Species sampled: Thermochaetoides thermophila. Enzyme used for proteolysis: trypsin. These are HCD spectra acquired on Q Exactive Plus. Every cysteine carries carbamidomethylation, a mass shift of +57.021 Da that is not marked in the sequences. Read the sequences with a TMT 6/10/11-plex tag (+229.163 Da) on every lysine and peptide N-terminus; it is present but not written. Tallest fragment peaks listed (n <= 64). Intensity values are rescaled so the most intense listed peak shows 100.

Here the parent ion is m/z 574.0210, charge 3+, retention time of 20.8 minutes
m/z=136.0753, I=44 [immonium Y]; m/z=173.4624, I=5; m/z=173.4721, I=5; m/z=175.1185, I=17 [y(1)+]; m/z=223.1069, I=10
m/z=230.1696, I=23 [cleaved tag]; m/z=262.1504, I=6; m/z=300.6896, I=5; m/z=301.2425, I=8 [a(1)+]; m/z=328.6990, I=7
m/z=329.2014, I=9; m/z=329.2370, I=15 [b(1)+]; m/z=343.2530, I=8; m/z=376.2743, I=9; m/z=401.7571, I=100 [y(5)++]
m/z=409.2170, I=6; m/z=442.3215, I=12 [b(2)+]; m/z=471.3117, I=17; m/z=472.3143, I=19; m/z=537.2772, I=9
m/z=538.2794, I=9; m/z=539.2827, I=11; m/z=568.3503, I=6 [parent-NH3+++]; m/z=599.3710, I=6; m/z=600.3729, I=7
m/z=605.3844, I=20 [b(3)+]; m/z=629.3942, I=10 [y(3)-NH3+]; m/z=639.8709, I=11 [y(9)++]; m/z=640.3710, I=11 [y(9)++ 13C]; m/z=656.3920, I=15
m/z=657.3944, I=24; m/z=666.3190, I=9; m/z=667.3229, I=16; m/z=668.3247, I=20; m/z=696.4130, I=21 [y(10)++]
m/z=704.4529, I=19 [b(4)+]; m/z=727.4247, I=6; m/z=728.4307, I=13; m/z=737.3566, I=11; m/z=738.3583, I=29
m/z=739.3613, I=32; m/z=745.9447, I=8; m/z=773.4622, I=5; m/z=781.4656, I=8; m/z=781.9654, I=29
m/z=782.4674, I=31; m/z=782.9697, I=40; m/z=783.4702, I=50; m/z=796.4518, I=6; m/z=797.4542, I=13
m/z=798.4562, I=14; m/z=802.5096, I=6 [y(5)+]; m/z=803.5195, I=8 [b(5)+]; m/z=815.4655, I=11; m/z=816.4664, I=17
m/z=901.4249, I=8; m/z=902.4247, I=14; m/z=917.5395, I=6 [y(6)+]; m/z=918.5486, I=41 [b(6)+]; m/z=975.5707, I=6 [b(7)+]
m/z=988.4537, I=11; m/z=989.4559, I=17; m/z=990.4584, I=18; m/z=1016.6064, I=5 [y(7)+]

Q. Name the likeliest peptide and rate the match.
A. VIYVVDGVNKR
ID confidence: very strong, 99%
Close rivals: none in contention

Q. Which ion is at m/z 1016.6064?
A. Peak at m/z 1016.6064, assigned y(7)+: the last 7 residues (VDGVNKR), charge 1+.

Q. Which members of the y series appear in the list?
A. y1, y5, y6, y7, y9 and y10.

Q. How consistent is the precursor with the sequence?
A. By calculation the m/z is 574.0222, which means an error of -2.2 ppm.

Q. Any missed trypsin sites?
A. 1; cleavage was missed after K10.